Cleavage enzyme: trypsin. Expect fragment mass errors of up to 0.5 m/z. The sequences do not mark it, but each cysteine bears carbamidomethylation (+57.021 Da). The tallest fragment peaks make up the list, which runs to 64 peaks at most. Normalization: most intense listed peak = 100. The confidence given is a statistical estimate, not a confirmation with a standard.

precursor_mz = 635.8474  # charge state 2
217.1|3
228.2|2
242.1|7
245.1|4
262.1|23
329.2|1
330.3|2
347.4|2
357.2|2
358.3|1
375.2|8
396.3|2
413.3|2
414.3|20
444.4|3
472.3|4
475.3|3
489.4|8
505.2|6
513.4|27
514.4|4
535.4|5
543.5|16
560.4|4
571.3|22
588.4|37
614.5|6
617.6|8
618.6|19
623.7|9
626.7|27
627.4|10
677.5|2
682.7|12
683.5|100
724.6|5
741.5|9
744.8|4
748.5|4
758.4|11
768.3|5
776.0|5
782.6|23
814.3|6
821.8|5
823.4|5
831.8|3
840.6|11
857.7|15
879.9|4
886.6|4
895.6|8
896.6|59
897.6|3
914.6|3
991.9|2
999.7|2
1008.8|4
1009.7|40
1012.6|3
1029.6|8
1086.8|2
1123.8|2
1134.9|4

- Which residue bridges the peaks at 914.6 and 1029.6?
  The spacing of 115.0 matches aspartate (D), whose residue mass is 115.0.

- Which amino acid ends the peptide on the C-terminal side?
  Lysine, K.

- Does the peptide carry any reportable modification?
  Yes, record a heavy SILAC label on K12.

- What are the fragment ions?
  [(242.1, "y(2)"), (414.3, "y(4)"), (513.4, "y(5)"), (683.5, "y(7)"), (782.6, "y(8)"), (896.6, "y(9)"), (1009.7, "y(10)"), (262.1, "b(2)"), (375.2, "b(3)"), (489.4, "b(4)"), (588.4, "b(5)"), (758.4, "b(7)"), (857.7, "b(8)"), (914.6, "b(9)"), (1029.6, "b(10)"), (396.3, "y(4)-H2O"), (245.1, "b(2)-NH3"), (472.3, "b(4)-NH3"), (571.3, "b(5)-NH3"), (741.5, "b(7)-NH3"), (840.6, "b(8)-NH3"), (1012.6, "b(10)-NH3"), (347.4, "a(3)"), (560.4, "a(5)"), (886.6, "a(9)"), (514.4, "y(5)+i")]

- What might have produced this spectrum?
  FNINVGIVGDSK(+8), almost certain, 99%

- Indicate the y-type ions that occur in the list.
  y2, y4, y5, y7, y8, y9 and y10.

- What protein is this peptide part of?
  Pyruvate oxidase (poxB, A0A0H3KIX5), residues 305 to 316.

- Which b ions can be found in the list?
  b2, b3, b4, b5, b7, b8, b9 and b10.

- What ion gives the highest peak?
  The ion observed at m/z 683.5 is y(7). It represents the last 7 residues (GIVGDSK), charge 1+.